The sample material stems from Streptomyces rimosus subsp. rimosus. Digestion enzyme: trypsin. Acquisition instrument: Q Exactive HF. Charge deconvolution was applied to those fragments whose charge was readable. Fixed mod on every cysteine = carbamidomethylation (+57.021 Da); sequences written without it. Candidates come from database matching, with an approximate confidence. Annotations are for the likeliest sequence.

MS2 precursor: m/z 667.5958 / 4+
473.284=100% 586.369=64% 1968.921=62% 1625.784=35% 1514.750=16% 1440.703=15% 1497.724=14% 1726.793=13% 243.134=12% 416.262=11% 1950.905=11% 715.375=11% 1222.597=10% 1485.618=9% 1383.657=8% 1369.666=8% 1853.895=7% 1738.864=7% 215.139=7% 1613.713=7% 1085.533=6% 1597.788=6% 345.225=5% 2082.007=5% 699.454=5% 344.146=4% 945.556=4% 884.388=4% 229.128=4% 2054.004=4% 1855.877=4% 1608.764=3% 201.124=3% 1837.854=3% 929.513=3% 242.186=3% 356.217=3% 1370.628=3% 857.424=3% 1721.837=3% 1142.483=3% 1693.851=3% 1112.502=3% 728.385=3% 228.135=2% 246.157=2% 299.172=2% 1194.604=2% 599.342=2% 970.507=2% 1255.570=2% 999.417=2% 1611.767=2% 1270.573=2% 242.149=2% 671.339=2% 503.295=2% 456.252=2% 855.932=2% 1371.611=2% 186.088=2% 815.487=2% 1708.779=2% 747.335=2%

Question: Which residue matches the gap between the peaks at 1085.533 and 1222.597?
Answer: The observed gap, 137.064, agrees with the residue mass of histidine (H), 137.059.

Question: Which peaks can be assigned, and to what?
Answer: 246.157: y2; 345.225: y3; 416.262: y4; 473.284: y5; 586.369: y6; 699.454: y7; 929.513: y9; 243.134: b2; 356.217: b3; 599.342: b5; 728.385: b6; 857.424: b7; 970.507: b8; 1085.533: b9; 1222.597: b10; 1369.666: b11; 1440.703: b12; 1497.724: b13; 1625.784: b14; 1738.864: b15; 1853.895: b16; 1968.921: b17; 2082.007: b18; 229.128: y2-NH3; 1608.764: b14-NH3; 1721.837: b15-NH3; 1950.905: b17-H2O; 215.139: a2; 1194.604: a10; 1597.788: a14; 2054.004: a18; 186.088: int. GQ; 228.135: int. GAV; 242.149: int. QL; 242.186: int. LK; 299.172: int. GQL; 344.146: int. LDD

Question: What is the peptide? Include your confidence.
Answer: LELKDEELDHFAGQLDDIIGAVAR [0.99]

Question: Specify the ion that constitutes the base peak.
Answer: m/z 473.284 is y5: the last 5 residues (GAVAR), charge 1+.